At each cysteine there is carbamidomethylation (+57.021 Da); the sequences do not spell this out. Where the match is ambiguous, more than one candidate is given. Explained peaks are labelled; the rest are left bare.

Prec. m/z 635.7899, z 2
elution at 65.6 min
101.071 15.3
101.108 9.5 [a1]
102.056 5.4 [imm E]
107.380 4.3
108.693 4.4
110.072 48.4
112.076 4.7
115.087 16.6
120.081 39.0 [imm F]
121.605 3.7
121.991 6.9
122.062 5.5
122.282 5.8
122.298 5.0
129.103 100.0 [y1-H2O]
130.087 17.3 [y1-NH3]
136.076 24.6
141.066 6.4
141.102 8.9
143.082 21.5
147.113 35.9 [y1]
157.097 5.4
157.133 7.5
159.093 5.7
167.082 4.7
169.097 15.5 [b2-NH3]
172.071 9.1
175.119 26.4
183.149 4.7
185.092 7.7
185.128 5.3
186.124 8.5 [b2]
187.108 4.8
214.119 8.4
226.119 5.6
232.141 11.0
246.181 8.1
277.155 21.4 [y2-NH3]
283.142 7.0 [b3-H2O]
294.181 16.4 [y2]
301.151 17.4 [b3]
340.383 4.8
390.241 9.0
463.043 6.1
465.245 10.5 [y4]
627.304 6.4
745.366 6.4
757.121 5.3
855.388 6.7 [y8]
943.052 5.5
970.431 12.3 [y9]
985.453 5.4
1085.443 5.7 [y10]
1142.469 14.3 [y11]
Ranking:
#1 KGN[Deamidated]DGFGEGNFK	almost certain, 99%
Molecular formula: C55H79N15O20; Calculated monoisotopic mass: 1269.5626 Da; Mass error: +2.1 ppm; Matched intensity: 50%; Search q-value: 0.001; Organism: Bordetella bronchiseptica; Stretches of unproven order: G5-E8, G9-N10

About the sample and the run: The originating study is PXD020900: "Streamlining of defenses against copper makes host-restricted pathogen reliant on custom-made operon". Taxonomy: Bordetella bronchiseptica. Conditions of this sample: material: cells; medium: Stainer-Scholte medium. Proteolysis was carried out with trypsin. The instrument was Q Exactive.